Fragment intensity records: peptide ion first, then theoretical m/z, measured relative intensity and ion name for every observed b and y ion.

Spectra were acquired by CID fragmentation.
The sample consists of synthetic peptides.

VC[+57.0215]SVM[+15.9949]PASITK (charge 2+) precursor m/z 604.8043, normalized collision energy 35
<pre>
248.160  5 y2
260.106  29 b2
347.138  9 b3
361.245  6 y3
382.205  1 y7++
446.207  7 b4
448.277  9 y4
475.255  2 y9++
519.314  2 y5
555.270  24 y10++
593.242  23 b5
616.366  59 y6
761.332  5 b7
763.402  39 y7
848.364  5 b8
862.470  17 y8
949.502  100 y9
961.448  4 b9
1062.496  4 b10
</pre>

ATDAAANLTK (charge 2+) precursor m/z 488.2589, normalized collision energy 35
<pre>
147.113  8 y1
173.092  23 b2
248.160  18 y2
288.119  18 b3
359.156  36 b4
361.245  7 y3
402.217  14 y8++
430.193  37 b5
452.740  17 y9++
475.287  26 y4
501.230  10 b6
546.325  74 y5
615.273  3 b7
617.362  71 y6
688.399  33 y7
728.357  10 b8
803.426  100 y8
829.405  12 b9
</pre>

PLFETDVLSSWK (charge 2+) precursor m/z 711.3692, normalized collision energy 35
<pre>
211.144  11 b2
333.192  5 y2
358.213  14 b3
360.208  4 y6++
417.721  4 y7++
420.224  8 y3
468.245  4 y8++
487.255  18 b4
507.256  30 y4
532.767  3 y9++
588.303  14 b5
606.301  10 y10++
620.340  25 y5
662.843  13 y11++
703.330  46 b6
719.409  12 y6
802.398  14 b7
834.436  26 y7
915.482  23 b8
935.483  53 y8
1002.514  10 b9
1064.526  41 y9
1089.546  5 b10
1211.594  100 y10
1275.626  5 b11
1324.678  8 y11
</pre>

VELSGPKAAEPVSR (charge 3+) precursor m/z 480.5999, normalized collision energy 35
<pre>
229.118  23 b2
262.151  2 y2
342.202  3 b3
361.219  1 y3
427.243  2 b9++
429.234  2 b4
458.272  16 y4
491.764  2 b10++
506.283  9 y10++
549.799  17 y11++
587.315  3 y5
606.341  100 y12++
670.862  14 y13++
853.478  1 b9
982.520  4 b10
</pre>

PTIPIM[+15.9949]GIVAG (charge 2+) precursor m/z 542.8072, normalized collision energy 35
<pre>
246.145  28 y3
312.192  33 b3
359.229  11 y4
416.250  28 y5
522.329  28 b5
563.286  17 y6
669.364  44 b6
773.423  100 y8
839.470  100 b8
938.538  100 b9
</pre>

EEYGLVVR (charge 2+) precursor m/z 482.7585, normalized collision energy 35
<pre>
175.119  9 y1
259.092  3 b2
274.187  41 y2
353.716  24 y6++
373.256  100 y3
486.340  1 y4
543.361  16 y5
592.261  1 b5
706.425  12 y6
</pre>

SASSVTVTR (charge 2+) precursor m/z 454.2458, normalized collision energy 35
<pre>
159.076  3 b2
175.119  28 y1
246.108  7 b3
276.167  17 y2
288.179  4 y5++
333.140  15 b4
375.235  30 y3
410.730  15 y8++
432.209  45 b5
476.283  100 y4
533.257  10 b6
575.351  27 y5
632.325  7 b7
662.383  32 y6
733.373  54 b8
749.415  10 y7
</pre>